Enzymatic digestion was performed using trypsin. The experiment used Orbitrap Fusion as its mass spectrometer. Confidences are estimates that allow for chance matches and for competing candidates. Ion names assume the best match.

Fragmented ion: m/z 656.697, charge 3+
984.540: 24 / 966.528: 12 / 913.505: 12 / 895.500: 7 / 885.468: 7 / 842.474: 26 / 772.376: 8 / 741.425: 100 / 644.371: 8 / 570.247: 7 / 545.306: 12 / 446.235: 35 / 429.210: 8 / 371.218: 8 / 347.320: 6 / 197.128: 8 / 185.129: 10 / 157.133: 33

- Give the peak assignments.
  a2 at 157.13 | b2 at 185.13 | internal PV at 197.13 | y7^2 at 371.22 | y4-NH3 at 429.21 | y4 at 446.24 | y5 at 545.31 | y6 at 644.37 | y7 at 741.43 | b9 at 772.38 | y8 at 842.47 | b10 at 885.47 | y9-H2O at 895.50 | y9 at 913.51 | b11-H2O at 966.53 | b11 at 984.54

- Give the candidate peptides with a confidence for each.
  ALSADTGGVLVAATPVVPSSR
Certainty: very high

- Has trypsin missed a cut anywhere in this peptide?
  No.

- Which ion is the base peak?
  Peak m/z 741.425 -> y7: the last 7 residues (PVVPSSR), charge 1+.

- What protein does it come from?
  Pherophorin domain-containing protein (CHLRE_11g468362v5, A0A2K3D850), residues 255 to 275.